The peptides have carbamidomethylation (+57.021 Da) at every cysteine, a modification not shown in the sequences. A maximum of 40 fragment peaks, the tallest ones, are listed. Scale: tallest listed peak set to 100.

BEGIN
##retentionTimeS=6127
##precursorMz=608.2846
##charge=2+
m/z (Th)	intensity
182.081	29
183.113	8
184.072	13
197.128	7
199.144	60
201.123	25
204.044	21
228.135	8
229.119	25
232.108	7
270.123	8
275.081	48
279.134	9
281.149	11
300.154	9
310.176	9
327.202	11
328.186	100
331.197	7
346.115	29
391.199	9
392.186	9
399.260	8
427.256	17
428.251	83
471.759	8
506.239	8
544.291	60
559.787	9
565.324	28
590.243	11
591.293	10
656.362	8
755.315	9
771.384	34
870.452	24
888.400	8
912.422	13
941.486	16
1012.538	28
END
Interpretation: (+43.01)-CAAVDVEPPSK
Match probability: 0.99
Alternative assignments: none in contention
Elemental formula: C50H82N14O19S; Mass error: -4.5 ppm; Matched intensity: 35%; Bond coverage: 7 of 10; Species: Homo sapiens; Order taken from the database: V6-E7, P9-K11
Annotated peaks:
331.20 y3
428.25 y4
656.36 y6
771.38 y7
870.45 y8
941.49 y9
1012.54 y10
204.04 b1
275.08 b2
346.12 b3

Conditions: This sample is of Homo sapiens origin. Sample conditions: run type: fraction series; material: cell lysate tryptic digest; method: 2D SCX-RP UHPLC-MS/MS, long gradients; fraction: SCX flow-through. Protease for the digest: trypsin. Fragmentation: HCD.